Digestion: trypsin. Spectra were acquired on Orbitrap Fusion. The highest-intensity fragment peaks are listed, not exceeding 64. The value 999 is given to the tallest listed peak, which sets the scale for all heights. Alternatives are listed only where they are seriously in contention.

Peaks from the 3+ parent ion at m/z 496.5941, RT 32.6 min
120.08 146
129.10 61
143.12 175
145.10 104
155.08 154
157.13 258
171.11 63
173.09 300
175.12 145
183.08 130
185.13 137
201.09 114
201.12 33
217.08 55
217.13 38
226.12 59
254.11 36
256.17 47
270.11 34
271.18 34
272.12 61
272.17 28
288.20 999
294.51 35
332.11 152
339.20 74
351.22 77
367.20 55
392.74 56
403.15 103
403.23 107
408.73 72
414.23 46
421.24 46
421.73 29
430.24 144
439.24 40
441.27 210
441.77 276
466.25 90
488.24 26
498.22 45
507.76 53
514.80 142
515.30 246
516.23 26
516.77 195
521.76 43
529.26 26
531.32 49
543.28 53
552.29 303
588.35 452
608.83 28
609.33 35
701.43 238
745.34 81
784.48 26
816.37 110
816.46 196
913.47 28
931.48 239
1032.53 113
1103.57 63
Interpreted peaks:
mz,ion
175.12,y1
288.20,y2
403.23,y3
531.32,y4
588.35,y5
701.43,y6
351.22,y6 2+
816.46,y7
408.73,y7 2+
931.48,y8
466.25,y8 2+
1032.53,y9
516.77,y9 2+
1103.57,y10
552.29,y10 2+
608.83,y11 2+
201.09,b2
272.12,b3
543.28,b11 2+
271.18,y2-NH3
913.47,y8-H2O
507.76,y9-H2O 2+
183.08,b2-H2O
254.11,b3-H2O
367.20,b4-H2O
173.09,a2
143.12,int. LG-CO
157.13,int. AL-CO
171.11,int. LG
185.13,int. AL
217.08,int. TD
256.17,int. AAL
332.11,int. TDD
403.15,int. ATDD
414.23,int. DLGK
609.33,y11 2+ isotope
Proposed peptide: EAALATDDLGKDLR
Match probability: 99%
Elemental formula: C62H106N18O24
Theoretical neutral mass: 1486.7627 Da
Mass error: -1.5 ppm
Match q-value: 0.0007
Residues whose order the peaks leave open: E1-A2